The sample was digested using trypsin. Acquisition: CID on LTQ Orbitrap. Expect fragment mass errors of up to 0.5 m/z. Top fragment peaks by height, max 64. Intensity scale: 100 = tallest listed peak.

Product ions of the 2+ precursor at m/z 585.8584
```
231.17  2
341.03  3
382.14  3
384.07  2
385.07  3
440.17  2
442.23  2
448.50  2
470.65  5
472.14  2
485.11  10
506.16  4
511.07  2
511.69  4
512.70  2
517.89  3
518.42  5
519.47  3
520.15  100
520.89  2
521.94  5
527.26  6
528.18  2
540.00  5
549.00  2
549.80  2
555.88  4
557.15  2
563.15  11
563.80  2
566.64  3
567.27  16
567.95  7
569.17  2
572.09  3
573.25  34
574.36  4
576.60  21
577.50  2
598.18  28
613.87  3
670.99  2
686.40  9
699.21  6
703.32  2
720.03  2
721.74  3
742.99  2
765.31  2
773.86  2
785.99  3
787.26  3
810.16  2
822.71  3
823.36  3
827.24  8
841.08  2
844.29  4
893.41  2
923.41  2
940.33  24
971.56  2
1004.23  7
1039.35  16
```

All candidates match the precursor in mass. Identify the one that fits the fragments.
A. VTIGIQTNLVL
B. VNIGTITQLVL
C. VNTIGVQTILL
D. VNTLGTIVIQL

Select B (VNIGTITQLVL).

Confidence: almost certain
Fragment assignments: 472.14 (y4) | 573.25 (y5) | 686.40 (y6) | 787.26 (y7) | 844.29 (y8) | 384.07 (b4) | 485.11 (b5) | 598.18 (b6) | 699.21 (b7) | 827.24 (b8) | 940.33 (b9) | 1039.35 (b10) | 810.16 (b8-NH3) | 576.60 (parent-H2O^2) | 574.36 (y5 isotope)